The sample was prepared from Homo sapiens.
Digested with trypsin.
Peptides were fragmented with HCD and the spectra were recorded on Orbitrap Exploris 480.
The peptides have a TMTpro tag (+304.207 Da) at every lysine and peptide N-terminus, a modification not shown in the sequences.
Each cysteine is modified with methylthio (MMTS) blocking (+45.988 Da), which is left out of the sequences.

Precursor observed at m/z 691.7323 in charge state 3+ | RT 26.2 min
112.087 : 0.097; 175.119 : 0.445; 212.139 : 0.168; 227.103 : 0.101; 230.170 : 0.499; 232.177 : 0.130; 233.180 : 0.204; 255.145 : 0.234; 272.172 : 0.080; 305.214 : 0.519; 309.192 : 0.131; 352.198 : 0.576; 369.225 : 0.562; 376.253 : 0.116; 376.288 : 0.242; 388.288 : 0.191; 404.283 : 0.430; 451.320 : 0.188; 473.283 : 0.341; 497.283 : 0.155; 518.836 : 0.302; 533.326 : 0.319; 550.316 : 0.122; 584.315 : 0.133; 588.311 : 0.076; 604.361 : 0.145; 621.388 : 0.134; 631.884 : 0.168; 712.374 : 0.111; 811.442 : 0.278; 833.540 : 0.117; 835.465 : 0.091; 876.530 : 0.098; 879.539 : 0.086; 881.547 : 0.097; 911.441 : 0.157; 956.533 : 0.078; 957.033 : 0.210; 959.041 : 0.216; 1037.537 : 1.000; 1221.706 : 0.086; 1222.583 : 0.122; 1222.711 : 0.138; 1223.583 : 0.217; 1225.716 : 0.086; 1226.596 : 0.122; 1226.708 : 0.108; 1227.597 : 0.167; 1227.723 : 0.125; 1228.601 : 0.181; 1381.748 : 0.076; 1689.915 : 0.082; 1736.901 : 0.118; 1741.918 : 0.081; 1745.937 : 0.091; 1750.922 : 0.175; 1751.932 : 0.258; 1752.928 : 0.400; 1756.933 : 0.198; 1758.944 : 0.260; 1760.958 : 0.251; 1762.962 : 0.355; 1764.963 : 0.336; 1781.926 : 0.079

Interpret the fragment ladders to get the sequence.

Since the precursor at m/z 691.7323 has charge 3+, its neutral mass is 2072.175 Da.

y series, reading in from the C-terminus, initial value water plus a proton (19.018):
y1 175.119: +156.101 = R
y2 272.172: +97.053 = P
y3 369.225: +97.053 = P
y4 497.283: +128.058 = Q
y5 584.315: +87.032 = S
y6 712.374: +128.059 = Q
y7 811.442: +99.068 = V
y9 1037.537: +226.095 = a gap that could be E + P
Remainder from the last y ion to MH+: 1035.65 = a gap, not read here

b ladder (N-terminus first), start = proton (1.007):
b1 404.283: +403.276 = V with the terminal +304.21
b2 533.326: +129.043 = E
b3 604.361: +71.035 = A

Between the cleavages of b 604.361 and y 1037.537, by the precursor mass: 432.29 = K(+304.21)

Reading, N- to C-terminus: VEAK[gap 226.095]VQSQPPR (unresolved stretches are given as masses).

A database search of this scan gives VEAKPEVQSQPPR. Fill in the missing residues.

Gap 226.095 -> PE (226.095)
The peptide's calculated mass is 2072.188 Da.

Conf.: 0.99
Matched peaks:
immonium R-NH3	112.087
y(1)	175.119
y(2)-NH3	255.145
y(2)	272.172
intact tag	305.214
y(3)-NH3	352.198
y(3)	369.225
a(1)	376.288
b(1)	404.283
y(4)	497.283
b(4)(2+)	518.836
b(2)	533.326
y(5)	584.315
b(3)	604.361
b(6)(2+)	631.884
y(6)	712.374
y(7)	811.442
y(12)(2+)	835.465
y(9)	1037.537